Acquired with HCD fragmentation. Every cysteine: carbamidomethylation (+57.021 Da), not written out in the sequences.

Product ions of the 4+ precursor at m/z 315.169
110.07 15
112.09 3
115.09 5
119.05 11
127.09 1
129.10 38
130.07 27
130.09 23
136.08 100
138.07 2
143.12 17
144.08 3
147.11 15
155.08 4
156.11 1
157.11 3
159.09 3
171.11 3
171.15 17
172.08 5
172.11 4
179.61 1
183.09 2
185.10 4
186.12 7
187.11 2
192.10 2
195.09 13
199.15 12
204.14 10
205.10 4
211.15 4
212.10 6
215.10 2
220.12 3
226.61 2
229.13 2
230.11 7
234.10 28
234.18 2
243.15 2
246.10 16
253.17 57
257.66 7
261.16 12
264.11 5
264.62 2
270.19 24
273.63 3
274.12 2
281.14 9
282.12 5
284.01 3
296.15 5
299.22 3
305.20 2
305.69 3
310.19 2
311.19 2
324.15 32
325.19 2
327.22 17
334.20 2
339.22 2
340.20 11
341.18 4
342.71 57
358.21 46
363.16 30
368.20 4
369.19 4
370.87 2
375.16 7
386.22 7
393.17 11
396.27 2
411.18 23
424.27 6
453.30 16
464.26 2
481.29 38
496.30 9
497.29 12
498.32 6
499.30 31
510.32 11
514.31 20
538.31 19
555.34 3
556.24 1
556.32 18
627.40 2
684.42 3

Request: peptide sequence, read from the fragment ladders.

Converting the precursor at m/z 315.169 (4+) to neutral mass gives 1256.647 Da.

y ladder (C-terminus first), start = water + proton (19.018):
y1 147.11: +128.09 = K
y2 204.14: +57.03 = G
y3 261.16: +57.02 = G
y4 358.21: +97.05 = P
y5 514.31: +156.10 = R
y6 627.40: +113.09 = L/I
y7 684.42: +57.02 = G
Final y -> MH+: 573.23 = an unassigned stretch

The b ladder begins at 1.007 (a proton) and is read from the N-terminus:
b2 324.15: +323.14 = a gap, perhaps H + W
b3 411.18: +87.03 = S

Joining the ladders at b 411.18 and y 684.42: 163.06 = Y

So far the sequence reads [323.14]SYGLRPGGK, with masses in place of the unread parts. Each L may be isoleucine.

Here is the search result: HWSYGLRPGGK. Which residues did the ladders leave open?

HW weighs 323.138, for the gap of 323.14.
Whole peptide: calculated 1256.641 Da, measured 1256.647.

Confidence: firm
Labelled peaks: 110.07: imm(H) | 112.09: imm(R-NH3) | 129.10: y1-H2O | 130.09: y1-NH3 | 136.08: imm(Y) | 147.11: y1 | 159.09: imm(W) | 172.11: y5+++ | 179.61: y4++ | 186.12: y2-H2O | 187.11: y2-NH3 | 204.14: y2 | 212.10: internal PGG | 243.15: y3-H2O | 257.66: y5++ | 261.16: y3 | 296.15: a2 | 305.69: y6-NH3++ | 311.19: internal RPG | 324.15: b2 | 327.22: internal GLR | 334.20: y7-NH3++ | 340.20: y4-H2O | 342.71: y7++ | 358.21: y4 | 368.20: internal RPGG | 393.17: b3-H2O | 411.18: b3 | 424.27: internal GLRP | 497.29: y5-NH3 | 514.31: y5 | 556.24: b4-H2O | 627.40: y6 | 684.42: y7